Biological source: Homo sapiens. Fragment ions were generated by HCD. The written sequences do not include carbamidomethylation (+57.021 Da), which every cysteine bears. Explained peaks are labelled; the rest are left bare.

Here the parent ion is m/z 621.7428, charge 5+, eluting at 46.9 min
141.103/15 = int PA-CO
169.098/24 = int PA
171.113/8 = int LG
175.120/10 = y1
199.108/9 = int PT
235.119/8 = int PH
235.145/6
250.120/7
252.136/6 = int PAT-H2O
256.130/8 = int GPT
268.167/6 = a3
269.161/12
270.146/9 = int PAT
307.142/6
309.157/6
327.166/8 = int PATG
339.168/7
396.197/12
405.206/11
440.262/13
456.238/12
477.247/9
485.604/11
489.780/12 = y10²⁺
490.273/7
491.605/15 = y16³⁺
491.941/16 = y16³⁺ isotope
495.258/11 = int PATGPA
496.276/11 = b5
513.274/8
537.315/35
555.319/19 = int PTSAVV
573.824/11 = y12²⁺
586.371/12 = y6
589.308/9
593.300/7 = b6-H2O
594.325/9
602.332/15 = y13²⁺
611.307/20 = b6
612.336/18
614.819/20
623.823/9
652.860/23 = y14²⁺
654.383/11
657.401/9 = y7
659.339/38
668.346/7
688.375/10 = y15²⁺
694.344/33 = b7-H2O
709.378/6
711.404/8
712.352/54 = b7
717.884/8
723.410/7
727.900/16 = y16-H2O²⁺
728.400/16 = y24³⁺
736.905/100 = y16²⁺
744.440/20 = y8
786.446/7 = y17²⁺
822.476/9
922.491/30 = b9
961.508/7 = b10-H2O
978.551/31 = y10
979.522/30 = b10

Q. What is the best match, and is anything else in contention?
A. PPTTVDTPLGPTSAVVVPATGPAPHSAGAGLLR - secure